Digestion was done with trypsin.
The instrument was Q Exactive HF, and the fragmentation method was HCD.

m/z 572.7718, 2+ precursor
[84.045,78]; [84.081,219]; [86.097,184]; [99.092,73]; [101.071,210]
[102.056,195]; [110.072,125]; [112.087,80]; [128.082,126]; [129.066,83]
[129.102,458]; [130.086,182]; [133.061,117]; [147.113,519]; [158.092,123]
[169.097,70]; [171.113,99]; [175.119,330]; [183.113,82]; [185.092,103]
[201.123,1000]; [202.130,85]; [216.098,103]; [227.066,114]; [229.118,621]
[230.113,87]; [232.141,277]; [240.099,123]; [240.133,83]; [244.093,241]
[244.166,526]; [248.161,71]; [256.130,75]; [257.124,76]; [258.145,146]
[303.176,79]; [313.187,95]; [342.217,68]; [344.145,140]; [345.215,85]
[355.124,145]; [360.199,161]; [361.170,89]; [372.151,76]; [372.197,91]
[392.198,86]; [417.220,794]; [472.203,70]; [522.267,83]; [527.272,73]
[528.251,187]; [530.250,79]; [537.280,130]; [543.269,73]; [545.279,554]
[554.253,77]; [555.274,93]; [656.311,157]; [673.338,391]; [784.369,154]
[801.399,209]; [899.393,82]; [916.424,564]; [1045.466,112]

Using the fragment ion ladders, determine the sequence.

Charge 2+ and m/z 572.7718 put the neutral mass of the precursor at 1143.529 Da.

y fragments, read from the C-terminus, starting with one water and one proton (19.018):
y1 175.119: +156.101 = R
y2 232.141: +57.022 = G
y3 303.176: +71.035 = A
y4 360.199: +57.023 = G
y5 417.220: +57.021 = G
y6 545.279: +128.059 = Q
y7 673.338: +128.059 = Q
y8 801.399: +128.061 = Q
y9 916.424: +115.025 = D
y10 1045.466: +129.042 = E
Mass difference, last y ion to MH+: 99.07 = V

b series from the N-terminal end, starting value H+ (1.007):
b2 229.118: +228.111 = a gap that fits D + L/I, or E + V, or M + P (order open)
b3 344.145: +115.027 = D
b4 472.203: +128.058 = Q

The matching peptide is VEDQQQGGAGR; 1143.527 Da is its calculated mass.

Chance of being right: 99%
Interpreted peaks: a2+ at 201.123, y5+ at 417.220, b2+ at 229.118, y9+ at 916.424, y6+ at 545.279, y7+ at 673.338, y1+ at 175.119, y2+ at 232.141, int. DQ at 244.093, imm. Q at 101.071, y8+ at 801.399, imm. E at 102.056, y6-NH3+ at 528.251, y4+ at 360.199, y7-NH3+ at 656.311, y8-NH3+ at 784.369, b3+ at 344.145, y1-NH3+ at 158.092, y10+ at 1045.466, int. DQ-CO at 216.098, int. GA at 129.066, y9-NH3+ at 899.393, imm. R-NH3 at 112.087, y3+ at 303.176, imm. E-H2O at 84.045, int. QQ at 257.124, int. DQQ at 372.151, b4+ at 472.203